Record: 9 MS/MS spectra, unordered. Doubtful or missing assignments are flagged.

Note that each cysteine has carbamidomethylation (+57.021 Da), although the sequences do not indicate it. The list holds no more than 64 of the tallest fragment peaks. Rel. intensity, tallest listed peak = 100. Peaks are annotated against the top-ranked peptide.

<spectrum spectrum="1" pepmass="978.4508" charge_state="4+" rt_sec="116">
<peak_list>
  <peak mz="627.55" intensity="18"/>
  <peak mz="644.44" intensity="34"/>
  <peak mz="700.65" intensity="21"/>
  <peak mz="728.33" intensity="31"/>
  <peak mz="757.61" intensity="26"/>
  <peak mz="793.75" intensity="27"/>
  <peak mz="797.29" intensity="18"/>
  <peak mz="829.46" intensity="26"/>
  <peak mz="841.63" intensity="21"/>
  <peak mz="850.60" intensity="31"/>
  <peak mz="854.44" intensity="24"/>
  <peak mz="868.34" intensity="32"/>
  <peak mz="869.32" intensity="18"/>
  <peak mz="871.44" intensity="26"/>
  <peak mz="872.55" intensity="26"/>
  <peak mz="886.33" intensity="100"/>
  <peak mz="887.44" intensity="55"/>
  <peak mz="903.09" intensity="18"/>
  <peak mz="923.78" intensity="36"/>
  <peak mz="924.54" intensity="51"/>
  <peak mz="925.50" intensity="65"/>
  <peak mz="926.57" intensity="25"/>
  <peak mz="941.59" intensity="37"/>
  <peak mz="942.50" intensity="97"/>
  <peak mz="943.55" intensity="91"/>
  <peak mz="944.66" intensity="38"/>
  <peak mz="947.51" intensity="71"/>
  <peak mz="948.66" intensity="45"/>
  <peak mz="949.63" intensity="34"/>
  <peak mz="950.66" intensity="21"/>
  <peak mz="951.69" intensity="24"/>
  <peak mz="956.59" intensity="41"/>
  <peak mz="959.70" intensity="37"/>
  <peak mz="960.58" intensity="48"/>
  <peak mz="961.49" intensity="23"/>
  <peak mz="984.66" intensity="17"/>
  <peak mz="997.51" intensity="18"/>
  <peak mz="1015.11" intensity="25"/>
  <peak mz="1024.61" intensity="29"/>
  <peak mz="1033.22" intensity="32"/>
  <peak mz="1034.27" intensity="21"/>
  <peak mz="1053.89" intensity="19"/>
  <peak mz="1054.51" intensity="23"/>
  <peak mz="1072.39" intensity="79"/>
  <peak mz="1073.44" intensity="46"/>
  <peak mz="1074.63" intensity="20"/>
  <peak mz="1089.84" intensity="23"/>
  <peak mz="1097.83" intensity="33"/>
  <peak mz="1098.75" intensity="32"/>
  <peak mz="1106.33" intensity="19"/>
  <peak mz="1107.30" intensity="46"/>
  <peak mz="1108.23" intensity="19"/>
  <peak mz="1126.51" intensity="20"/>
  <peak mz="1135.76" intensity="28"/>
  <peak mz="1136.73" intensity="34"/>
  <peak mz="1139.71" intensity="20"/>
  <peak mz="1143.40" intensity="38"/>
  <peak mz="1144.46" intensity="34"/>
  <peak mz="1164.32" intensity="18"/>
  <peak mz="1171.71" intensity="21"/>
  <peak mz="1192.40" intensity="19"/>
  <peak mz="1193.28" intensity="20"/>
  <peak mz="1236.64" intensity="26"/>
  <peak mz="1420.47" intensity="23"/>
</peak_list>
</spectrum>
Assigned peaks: y6 (728.33), y7 (829.46), y8 (886.33), y10 (1072.39), y11 (1143.40), y17^2 (959.70), y18^2 (1033.22), y19^2 (1106.33), b6 (644.44), b8 (872.55), b11 (1139.71), b18^2 (997.51), b19^2 (1054.51), b25^2 (1420.47), b8-H2O (854.44), b9-H2O (925.50), b12-NH3 (1236.64), y8 13C (887.44), b9-H2O 13C (926.57), y10 13C (1073.44), y11 13C (1144.46)
Interpretation: GTFPQLN[Deamidated]LAPVNFDALFM[Oxidation]NYLQQQAGEGTEEHQDA
Certainty: very weak
Other possibilities: GTFPQLNLAPVN[Deamidated]FDALFM[Oxidation]NYLQQQAGEGTEEHQDA [very weak]; GTFPQ[Deamidated]LNLAPVNFDALFM[Oxidation]NYLQQQAGEGTEEHQDA [very weak]; GTFPQLNLAPVNFDALFM[Oxidation]NYLQQQAGEGTEEHQDA with an M+1 precursor [very weak]
Measured neutral mass: 3909.774 Da

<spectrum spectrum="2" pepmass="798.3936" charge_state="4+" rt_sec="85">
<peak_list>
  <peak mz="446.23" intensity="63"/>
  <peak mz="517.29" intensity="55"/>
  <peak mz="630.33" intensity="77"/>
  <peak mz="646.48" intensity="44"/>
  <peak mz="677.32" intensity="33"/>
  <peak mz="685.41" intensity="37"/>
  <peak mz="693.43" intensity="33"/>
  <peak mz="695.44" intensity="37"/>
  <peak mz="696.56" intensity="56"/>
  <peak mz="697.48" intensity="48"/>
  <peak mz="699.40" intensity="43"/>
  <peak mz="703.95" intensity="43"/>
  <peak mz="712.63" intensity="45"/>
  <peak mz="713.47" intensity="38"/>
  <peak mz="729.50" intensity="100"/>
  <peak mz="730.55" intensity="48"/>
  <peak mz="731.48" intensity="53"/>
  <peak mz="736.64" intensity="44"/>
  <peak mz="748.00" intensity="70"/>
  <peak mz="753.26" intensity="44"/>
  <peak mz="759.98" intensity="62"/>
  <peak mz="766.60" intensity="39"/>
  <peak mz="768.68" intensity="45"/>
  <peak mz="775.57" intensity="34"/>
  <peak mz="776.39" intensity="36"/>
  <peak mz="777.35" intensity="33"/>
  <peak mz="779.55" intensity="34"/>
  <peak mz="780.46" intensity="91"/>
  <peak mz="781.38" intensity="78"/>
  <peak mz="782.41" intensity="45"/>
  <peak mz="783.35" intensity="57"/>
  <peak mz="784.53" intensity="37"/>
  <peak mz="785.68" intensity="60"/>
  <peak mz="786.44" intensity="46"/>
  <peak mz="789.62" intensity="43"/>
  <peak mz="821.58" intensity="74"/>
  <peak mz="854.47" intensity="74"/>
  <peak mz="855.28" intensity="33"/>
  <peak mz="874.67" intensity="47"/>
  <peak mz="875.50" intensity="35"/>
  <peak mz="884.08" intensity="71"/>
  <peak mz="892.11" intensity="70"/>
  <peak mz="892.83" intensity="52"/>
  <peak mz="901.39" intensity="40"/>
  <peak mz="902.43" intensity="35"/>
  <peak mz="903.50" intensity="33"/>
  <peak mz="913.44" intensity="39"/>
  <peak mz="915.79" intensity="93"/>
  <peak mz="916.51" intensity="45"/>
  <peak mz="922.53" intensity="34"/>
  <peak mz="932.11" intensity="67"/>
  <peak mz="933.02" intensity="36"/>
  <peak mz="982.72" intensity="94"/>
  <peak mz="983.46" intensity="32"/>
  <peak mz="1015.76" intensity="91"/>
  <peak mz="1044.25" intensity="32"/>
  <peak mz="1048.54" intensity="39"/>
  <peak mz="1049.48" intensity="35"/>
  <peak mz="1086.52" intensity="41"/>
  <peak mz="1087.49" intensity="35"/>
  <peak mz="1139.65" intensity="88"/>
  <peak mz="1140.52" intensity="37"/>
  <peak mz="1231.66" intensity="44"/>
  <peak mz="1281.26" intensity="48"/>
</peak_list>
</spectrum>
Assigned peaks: none
Interpretation: none found
Measured neutral mass: 3189.545 Da

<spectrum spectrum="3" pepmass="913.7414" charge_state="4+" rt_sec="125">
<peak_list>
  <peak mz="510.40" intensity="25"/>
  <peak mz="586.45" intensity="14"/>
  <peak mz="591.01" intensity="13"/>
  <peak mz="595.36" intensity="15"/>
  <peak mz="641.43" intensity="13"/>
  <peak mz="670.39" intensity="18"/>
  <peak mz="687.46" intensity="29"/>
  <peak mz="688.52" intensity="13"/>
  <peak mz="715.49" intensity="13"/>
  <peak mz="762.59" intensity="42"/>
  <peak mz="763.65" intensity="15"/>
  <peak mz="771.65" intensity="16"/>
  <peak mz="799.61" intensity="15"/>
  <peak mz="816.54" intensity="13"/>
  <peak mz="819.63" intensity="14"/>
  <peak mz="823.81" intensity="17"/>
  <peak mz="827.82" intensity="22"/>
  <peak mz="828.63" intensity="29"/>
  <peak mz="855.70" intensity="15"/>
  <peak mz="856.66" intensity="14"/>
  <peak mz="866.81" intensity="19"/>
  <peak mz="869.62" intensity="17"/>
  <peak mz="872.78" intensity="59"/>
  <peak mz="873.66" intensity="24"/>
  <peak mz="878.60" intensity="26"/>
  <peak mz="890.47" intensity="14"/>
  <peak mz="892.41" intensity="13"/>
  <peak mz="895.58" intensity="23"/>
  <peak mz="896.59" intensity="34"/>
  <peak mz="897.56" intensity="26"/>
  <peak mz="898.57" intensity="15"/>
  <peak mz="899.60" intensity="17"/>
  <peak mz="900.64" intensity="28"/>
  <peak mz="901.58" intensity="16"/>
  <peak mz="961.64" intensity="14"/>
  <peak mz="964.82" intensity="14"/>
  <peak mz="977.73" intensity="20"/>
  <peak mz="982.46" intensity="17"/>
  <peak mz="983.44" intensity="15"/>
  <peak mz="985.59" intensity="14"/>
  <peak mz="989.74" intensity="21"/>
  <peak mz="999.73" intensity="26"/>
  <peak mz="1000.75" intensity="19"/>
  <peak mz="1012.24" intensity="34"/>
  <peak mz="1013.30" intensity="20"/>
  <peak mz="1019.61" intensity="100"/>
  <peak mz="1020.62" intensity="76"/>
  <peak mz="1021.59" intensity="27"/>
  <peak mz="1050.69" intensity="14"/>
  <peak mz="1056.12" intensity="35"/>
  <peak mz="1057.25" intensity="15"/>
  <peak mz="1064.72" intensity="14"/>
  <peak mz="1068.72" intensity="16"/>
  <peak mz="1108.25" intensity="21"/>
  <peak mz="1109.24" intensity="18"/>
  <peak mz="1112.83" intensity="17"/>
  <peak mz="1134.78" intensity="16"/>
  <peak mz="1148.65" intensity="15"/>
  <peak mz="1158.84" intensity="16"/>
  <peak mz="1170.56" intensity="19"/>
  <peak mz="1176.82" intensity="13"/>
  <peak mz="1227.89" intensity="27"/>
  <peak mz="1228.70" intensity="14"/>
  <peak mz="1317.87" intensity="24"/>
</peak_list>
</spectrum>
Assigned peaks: y5 (595.36), y9 (1019.61), y10 (1148.65), y18^2 (999.73), y19^2 (1056.12), y20^2 (1112.83), y22^2 (1227.89), b20^2 (1108.25), b21^2 (1158.84), b6-H2O (670.39), y9 13C (1020.62)
Interpretation: Q[Deamidated]FNIALPAQTLETLIPHVQVTSTEPDLVSFLTK
Certainty: very weak
Other possibilities: QFNIALPAQ[Deamidated]TLETLIPHVQVTSTEPDLVSFLTK [very weak]; QFN[Deamidated]IALPAQTLETLIPHVQVTSTEPDLVSFLTK [very weak]; QFNIALPAQTLETLIPHVQVTSTEPDLVSFLTK with an M+1 precursor [very weak]
Measured neutral mass: 3650.936 Da

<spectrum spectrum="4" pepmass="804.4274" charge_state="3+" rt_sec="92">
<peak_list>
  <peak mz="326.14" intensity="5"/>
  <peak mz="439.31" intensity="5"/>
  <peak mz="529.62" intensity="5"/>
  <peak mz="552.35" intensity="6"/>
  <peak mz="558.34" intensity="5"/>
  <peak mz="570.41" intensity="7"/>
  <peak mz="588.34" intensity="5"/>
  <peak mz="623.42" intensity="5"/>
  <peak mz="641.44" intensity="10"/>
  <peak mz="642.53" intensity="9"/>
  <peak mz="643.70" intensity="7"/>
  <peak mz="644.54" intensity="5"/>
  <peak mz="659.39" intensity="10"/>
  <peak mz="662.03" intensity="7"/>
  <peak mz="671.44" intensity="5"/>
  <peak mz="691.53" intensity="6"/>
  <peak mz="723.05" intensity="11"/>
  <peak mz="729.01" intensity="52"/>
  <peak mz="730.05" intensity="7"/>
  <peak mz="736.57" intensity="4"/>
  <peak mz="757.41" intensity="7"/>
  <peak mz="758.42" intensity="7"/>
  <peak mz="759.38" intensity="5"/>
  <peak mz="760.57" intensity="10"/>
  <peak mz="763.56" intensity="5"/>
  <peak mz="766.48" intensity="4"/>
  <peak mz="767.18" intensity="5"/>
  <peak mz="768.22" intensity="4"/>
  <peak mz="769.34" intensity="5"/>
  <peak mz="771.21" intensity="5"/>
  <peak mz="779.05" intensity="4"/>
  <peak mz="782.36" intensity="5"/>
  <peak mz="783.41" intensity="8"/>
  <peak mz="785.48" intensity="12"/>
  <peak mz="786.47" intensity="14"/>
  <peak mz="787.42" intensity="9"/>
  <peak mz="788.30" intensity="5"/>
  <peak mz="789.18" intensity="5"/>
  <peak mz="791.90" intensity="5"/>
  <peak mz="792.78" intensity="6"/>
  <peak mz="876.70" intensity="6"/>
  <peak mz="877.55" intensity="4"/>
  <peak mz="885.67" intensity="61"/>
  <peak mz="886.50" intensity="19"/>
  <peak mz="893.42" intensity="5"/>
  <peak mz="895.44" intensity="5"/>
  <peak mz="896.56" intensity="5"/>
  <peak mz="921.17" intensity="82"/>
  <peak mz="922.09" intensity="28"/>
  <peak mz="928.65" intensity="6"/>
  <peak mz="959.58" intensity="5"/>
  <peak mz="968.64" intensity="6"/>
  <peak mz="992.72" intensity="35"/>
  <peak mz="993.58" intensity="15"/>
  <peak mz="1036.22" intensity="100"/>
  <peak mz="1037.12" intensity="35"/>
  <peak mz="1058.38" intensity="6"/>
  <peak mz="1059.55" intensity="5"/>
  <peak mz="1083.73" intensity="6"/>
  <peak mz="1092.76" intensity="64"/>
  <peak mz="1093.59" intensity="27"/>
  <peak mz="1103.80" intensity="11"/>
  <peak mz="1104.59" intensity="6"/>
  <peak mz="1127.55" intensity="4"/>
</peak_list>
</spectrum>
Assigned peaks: y9 (1036.22), y16^2 (885.67), y17^2 (921.17), y21^3 (760.57), y6 or y20^3 (723.05), y9 13C (1037.12)
Interpretation: QLNPNAQIIAATHSPEVASKYR with an M+3 precursor
Certainty: weak
Measured neutral mass: 2410.260 Da (M+3 peak)

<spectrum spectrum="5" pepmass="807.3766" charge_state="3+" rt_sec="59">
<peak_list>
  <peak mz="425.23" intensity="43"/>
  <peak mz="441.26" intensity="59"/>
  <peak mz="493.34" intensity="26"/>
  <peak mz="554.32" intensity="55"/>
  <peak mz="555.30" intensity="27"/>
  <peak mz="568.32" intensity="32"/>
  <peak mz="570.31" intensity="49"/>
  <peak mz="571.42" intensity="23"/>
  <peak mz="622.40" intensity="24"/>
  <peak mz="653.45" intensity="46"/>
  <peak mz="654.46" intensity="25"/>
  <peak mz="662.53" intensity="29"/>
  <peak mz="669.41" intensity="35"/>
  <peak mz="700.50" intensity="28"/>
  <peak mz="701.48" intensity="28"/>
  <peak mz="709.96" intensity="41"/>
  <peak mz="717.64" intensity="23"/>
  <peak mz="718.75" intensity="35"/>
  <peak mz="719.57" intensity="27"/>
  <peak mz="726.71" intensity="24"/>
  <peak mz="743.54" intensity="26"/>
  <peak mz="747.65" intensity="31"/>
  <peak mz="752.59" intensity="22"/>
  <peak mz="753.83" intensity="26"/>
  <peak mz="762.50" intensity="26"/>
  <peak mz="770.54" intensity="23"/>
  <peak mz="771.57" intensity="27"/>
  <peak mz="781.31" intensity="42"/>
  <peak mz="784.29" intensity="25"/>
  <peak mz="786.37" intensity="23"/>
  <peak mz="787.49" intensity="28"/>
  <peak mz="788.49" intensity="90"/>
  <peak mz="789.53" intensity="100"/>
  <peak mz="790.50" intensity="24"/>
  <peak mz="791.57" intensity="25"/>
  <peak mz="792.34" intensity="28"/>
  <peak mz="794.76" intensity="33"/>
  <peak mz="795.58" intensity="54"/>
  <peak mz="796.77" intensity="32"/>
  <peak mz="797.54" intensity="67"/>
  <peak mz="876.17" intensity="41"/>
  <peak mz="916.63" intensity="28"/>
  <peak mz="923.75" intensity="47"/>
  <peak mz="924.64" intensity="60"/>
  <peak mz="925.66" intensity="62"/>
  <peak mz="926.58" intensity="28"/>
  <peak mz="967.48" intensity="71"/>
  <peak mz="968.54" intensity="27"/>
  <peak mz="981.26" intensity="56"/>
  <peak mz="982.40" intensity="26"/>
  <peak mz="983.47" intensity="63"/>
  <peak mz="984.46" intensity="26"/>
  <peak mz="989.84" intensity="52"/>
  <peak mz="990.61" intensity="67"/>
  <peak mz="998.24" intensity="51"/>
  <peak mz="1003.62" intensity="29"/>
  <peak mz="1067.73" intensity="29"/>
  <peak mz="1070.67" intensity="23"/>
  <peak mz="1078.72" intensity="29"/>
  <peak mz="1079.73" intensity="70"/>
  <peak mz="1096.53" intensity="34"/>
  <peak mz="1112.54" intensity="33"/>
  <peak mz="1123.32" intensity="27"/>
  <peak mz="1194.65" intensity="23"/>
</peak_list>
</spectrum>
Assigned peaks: y3 (425.23), y4 (554.32), y5 (653.45), y6 (781.31), y8 (967.48), y9 (1096.53), y18^2 (1003.62), b13^2 (662.53), b19^2 (998.24), b20^2 (1079.73), b21^2 (1123.32), b20-H2O^2 (1070.67), y4 13C (555.30), y5 13C (654.46), y8 13C (968.54)
Interpretation: KATIDSTGSSDFLEGEQVEYSR with an M+1 precursor
Certainty: strong
Formula: C102H159N27O41
Theoretical neutral mass: 2418.1187 Da
Matched intensity: 25%
Measured neutral mass: 2419.108 Da (M+1 peak)

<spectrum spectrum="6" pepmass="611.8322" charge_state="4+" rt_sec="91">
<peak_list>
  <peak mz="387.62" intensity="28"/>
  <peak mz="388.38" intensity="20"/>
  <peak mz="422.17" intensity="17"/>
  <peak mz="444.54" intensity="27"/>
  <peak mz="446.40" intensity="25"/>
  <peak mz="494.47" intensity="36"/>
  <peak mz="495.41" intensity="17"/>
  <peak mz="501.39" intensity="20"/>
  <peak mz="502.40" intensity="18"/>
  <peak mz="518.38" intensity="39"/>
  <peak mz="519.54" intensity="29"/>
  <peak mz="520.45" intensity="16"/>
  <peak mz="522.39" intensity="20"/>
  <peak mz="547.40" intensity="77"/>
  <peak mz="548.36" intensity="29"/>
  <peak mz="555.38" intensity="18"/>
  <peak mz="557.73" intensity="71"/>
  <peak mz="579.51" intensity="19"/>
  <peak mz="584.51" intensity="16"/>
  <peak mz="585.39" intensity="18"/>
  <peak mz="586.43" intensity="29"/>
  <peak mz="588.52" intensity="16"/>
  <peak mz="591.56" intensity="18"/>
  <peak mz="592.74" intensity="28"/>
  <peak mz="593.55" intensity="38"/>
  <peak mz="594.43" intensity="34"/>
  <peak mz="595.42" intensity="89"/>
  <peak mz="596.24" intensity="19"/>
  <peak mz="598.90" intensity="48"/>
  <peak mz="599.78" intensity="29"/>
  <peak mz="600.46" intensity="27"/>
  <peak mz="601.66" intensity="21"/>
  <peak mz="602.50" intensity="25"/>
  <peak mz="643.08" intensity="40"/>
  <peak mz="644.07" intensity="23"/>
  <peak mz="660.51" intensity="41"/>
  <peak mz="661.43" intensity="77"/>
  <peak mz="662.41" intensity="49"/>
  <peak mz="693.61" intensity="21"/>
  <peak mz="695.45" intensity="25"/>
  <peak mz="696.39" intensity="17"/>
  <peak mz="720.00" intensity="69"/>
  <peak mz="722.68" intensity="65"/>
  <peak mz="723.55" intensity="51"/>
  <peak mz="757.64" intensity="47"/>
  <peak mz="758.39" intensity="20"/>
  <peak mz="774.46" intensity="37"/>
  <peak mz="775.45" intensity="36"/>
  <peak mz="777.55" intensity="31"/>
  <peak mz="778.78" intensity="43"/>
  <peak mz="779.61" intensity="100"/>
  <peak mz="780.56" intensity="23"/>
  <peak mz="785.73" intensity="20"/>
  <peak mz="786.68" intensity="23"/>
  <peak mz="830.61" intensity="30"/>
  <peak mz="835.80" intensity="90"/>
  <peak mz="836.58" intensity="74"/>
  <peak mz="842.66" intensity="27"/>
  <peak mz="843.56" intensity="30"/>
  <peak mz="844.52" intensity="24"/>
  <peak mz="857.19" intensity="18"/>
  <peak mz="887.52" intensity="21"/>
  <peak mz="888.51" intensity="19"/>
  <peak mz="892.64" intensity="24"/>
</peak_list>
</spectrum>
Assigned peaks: b14^2 (722.68), b15^2 (778.78), b16^2 (835.80), b20^3 (720.00)
Interpretation: LGSQFHIPHGLANALLICN[Deamidated]VIR
Certainty: weak
Other possibilities: LGSQFHIPHGLAN[Deamidated]ALLICNVIR [very weak]; LGSQ[Deamidated]FHIPHGLANALLICNVIR [very weak]
The peaks do not settle the modification site.
Measured neutral mass: 2443.300 Da

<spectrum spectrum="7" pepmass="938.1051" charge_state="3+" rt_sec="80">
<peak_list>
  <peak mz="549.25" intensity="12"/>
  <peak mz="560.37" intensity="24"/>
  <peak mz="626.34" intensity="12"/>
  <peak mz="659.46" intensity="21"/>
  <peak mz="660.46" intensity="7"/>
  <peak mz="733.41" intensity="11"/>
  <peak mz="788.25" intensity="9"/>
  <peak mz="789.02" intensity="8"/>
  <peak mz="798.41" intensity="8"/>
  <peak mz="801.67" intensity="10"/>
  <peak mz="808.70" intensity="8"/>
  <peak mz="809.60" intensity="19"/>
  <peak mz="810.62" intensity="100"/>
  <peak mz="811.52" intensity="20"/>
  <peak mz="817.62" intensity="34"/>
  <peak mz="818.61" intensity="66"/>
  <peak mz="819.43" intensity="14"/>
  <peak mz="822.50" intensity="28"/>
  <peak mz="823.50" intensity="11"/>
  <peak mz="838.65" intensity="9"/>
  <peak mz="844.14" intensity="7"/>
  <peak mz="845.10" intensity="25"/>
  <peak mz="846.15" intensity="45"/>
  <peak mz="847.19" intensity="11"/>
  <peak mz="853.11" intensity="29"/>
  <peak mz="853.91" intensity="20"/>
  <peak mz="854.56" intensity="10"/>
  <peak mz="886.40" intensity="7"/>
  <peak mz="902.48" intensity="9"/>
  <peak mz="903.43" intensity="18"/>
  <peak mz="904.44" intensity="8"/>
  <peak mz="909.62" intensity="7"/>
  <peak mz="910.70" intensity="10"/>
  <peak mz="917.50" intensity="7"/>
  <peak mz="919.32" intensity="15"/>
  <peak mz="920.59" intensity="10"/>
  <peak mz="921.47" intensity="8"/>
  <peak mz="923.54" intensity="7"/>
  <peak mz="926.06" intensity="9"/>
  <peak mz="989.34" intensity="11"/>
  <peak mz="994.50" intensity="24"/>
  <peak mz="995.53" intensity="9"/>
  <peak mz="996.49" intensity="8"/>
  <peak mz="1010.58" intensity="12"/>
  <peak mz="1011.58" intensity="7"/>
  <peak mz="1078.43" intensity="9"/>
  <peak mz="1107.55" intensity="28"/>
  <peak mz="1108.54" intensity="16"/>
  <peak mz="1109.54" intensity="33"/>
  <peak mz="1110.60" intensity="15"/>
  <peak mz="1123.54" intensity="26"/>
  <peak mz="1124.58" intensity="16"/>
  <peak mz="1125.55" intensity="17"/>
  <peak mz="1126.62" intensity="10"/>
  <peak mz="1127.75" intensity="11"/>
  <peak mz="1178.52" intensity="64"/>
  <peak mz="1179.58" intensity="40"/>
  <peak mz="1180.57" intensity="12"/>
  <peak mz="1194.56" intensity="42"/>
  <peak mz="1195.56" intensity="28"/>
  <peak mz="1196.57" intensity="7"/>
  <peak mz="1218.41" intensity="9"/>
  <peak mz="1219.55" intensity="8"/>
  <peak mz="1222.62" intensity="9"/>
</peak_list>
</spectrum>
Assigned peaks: y5 (560.37), y6 (659.46), y7 (822.50), y9 (994.50), y10 (1109.54), y11 (1222.62), y13^2 (733.41), y15^2 (817.62), y16^2 (853.11), y21^2 (1123.54), b8 (903.43), b10 (1107.55), b11 (1178.52), b17^2 (909.62), y17-H2O^2 (917.50), b8-NH3 (886.40), y6 13C (660.46), y7 13C (823.50), b8 13C (904.44), b10 13C (1108.54), y10 13C (1110.60), b11 13C (1179.58)
Interpretation: FDGFVHSIGFAPADQLDGDYVNAVTR with an M+1 precursor
Certainty: moderate
Measured neutral mass: 2811.293 Da (M+1 peak)

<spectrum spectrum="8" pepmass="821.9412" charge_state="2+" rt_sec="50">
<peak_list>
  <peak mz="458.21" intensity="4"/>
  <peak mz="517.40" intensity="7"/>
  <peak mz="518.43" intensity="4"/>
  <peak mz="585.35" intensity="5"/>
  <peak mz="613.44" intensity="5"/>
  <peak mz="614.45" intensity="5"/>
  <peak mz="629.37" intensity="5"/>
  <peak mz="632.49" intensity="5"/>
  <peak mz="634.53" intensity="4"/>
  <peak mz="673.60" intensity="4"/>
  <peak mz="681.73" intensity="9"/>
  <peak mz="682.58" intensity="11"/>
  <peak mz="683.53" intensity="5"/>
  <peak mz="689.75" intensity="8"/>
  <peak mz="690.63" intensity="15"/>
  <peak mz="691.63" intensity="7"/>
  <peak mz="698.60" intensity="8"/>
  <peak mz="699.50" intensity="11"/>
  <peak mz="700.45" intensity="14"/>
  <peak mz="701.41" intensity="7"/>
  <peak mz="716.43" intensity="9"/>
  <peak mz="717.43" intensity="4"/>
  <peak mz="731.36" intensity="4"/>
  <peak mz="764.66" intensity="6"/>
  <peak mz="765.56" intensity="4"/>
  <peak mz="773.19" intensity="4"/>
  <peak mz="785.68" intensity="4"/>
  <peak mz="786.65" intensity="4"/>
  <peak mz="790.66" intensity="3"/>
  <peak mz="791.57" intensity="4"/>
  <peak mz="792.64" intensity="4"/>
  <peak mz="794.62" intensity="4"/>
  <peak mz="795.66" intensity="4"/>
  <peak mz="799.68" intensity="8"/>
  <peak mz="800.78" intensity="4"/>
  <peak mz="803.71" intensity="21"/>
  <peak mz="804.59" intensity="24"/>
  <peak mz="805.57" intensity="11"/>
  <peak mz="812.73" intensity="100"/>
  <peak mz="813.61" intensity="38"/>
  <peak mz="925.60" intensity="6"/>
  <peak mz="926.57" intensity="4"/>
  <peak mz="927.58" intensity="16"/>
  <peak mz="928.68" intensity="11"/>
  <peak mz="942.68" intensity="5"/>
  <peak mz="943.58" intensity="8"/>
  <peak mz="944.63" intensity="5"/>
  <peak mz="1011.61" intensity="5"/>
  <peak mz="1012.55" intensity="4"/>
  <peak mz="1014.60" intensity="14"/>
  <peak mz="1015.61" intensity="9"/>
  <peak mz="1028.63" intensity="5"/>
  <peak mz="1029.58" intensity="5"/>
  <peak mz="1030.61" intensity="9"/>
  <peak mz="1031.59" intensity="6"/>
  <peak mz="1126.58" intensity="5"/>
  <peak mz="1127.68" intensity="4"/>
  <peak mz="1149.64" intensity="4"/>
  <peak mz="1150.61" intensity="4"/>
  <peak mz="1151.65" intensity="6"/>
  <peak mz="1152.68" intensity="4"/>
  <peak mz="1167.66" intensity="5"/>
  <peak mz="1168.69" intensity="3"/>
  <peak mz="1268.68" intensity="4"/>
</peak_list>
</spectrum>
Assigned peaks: y5 (517.40), y6 (632.49), y9 (943.58), y10 (1030.61), y11 (1167.66), y12 (1268.68), b5 (613.44), b6 (700.45), b9 (1011.61), b10 (1126.58), y9-H2O (925.60), y11-H2O (1149.64), b4-H2O (458.21), a5 (585.35), parent-H2O^2 (812.73), b6 13C (701.41), y9 13C (944.63), y10 13C (1031.59), b10 13C (1127.68), y11 13C (1168.69)
Interpretation: VFQTHSP[Oxidation]VVDSIAVK
Certainty: moderate
Measured neutral mass: 1641.868 Da

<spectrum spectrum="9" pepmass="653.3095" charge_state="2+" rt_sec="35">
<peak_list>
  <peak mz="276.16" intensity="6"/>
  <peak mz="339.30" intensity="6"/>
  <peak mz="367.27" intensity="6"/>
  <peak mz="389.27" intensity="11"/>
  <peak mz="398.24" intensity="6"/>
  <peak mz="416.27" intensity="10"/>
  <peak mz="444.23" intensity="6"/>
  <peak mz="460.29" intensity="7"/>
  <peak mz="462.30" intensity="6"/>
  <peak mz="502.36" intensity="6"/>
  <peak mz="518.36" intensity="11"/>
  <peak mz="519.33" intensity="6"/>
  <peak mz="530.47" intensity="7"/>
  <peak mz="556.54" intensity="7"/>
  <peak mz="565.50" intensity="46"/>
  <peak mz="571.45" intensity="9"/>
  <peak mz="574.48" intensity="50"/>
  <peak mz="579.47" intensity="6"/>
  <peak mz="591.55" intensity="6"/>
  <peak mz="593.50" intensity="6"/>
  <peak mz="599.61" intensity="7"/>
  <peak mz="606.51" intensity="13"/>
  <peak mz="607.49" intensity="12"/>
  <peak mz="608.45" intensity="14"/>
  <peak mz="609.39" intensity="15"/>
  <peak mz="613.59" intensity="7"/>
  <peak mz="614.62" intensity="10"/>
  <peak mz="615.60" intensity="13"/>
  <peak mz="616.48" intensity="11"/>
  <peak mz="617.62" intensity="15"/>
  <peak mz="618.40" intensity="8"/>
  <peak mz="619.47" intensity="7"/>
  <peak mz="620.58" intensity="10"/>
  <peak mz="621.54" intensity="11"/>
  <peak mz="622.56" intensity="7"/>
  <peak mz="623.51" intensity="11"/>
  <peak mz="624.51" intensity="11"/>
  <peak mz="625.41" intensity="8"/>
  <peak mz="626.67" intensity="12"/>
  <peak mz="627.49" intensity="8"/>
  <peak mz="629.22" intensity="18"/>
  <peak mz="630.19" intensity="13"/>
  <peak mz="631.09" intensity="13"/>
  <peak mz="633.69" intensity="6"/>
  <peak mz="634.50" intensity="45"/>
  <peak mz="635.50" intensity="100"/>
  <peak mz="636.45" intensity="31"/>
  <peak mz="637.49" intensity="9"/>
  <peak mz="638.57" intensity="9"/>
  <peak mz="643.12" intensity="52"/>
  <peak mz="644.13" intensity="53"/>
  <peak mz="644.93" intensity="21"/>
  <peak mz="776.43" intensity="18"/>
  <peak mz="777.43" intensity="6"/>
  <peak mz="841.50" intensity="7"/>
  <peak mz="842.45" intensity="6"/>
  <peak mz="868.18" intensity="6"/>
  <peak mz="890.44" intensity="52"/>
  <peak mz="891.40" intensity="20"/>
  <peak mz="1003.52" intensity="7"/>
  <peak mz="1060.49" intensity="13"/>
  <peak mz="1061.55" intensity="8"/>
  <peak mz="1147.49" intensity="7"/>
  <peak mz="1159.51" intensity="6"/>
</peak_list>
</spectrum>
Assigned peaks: y2 (276.16), y3 (389.27), y4 (518.36), y6 (776.43), y7 (890.44), y8 (1003.52), y9 (1060.49), y10 (1147.49), y10^2 (574.48), b5 (416.27), b11 (1159.51), y10-H2O^2 (565.50), b5-H2O (398.24), parent-H2O^2 (644.13), y6 13C (777.43), y7 13C (891.40), y9 13C (1061.55)
Interpretation: ASSGLNEEEIQ[Deamidated]K
Certainty: very strong
Formula: C53H88N14O24
Theoretical neutral mass: 1304.6096 Da
Matched intensity: 35%
Measured neutral mass: 1304.604 Da

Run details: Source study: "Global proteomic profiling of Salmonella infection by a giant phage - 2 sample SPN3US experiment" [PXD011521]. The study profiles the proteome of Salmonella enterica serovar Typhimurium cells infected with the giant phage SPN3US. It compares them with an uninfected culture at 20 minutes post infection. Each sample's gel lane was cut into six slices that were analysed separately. Digestion: trypsin. Note that the instrument was LTQ Orbitrap Velos. Fragments were measured at unit resolution, so match them within 0.5 m/z.